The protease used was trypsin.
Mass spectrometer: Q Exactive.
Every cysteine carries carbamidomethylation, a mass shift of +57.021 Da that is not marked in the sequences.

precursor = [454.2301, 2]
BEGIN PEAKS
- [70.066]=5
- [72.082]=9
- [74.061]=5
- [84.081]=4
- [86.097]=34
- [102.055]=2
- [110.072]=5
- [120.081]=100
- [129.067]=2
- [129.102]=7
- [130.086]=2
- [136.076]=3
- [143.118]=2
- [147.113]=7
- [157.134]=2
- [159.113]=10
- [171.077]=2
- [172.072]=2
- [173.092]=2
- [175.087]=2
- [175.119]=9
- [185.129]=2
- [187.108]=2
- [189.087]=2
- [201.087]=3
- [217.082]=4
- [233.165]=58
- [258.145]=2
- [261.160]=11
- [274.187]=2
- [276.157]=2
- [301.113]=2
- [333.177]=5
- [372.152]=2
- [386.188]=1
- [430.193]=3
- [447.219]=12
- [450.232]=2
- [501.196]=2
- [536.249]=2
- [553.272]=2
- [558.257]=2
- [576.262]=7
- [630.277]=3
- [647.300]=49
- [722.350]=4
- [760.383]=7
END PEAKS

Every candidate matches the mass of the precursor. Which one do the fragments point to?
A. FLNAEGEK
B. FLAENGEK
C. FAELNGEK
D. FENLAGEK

B - FLAENGEK.

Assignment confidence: confident
Marked peaks: 120.08 -> imm. F | 233.17 -> a2 | 647.30 -> y6 | 86.10 -> imm. L/I | 447.22 -> y4 | 261.16 -> b2 | 147.11 -> y1 | 129.10 -> y1-H2O | 760.38 -> y7 | 576.26 -> y5 | 333.18 -> y3 | 84.08 -> imm. K-NH3 | 630.28 -> y6-NH3 | 201.09 -> AE internal | 430.19 -> y4-NH3 | 130.09 -> y1-NH3 | 301.11 -> ENG internal | 276.16 -> y2 | 157.13 -> LA-CO internal | 172.07 -> NG internal | 173.09 -> AE-CO internal | 102.06 -> imm. E | 558.26 -> b5-NH3 | 185.13 -> LA internal | 372.15 -> AENG internal | 258.15 -> y2-H2O